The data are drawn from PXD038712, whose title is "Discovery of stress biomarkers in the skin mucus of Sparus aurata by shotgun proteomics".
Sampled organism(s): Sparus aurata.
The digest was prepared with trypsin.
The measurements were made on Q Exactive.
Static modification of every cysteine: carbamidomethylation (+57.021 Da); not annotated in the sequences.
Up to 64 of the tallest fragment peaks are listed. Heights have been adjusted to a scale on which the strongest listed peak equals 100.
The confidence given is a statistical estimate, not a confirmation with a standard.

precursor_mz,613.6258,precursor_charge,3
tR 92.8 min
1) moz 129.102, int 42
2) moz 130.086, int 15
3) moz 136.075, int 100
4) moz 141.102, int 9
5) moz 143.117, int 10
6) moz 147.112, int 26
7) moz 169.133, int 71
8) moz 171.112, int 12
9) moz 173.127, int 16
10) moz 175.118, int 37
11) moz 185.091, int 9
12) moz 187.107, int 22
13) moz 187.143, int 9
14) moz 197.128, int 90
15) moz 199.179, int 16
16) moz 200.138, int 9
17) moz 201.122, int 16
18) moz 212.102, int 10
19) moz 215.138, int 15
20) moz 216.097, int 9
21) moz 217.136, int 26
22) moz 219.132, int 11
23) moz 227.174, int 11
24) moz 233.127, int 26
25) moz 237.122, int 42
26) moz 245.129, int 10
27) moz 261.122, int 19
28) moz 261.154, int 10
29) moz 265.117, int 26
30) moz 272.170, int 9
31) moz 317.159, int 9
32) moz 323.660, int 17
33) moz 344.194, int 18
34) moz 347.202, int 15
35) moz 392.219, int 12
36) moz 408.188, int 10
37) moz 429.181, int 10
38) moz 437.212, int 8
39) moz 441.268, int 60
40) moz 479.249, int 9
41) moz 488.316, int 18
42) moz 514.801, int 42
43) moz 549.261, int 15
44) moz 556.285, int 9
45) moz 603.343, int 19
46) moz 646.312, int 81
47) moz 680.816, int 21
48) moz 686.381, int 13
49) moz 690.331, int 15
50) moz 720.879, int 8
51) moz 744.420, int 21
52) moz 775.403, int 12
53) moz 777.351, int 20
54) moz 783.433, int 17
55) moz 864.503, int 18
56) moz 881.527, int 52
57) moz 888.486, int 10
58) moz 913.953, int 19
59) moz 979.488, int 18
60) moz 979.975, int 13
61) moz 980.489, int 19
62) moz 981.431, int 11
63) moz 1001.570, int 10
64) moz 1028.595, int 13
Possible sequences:
#1 TYITPPGQGFMPSDTAR: 90%
Modified residues: none
Mass error: -6.1 ppm
Intensity explained: 28%
Bonds covered: 7 of 16
Source protein: N(6)-L-threonylcarbamoyladenine synthase (OSGEP, A0A671VPK1)
Location: 54-70
Identified fragments:
immonium Y: 136.08
y1: 175.12
a2: 237.12
b2: 265.12
y6(2+): 323.66
y3: 347.20
int. PPGQG: 437.21
b4: 479.25
y5: 549.26
y6: 646.31
y13(2+): 680.82
y7: 777.35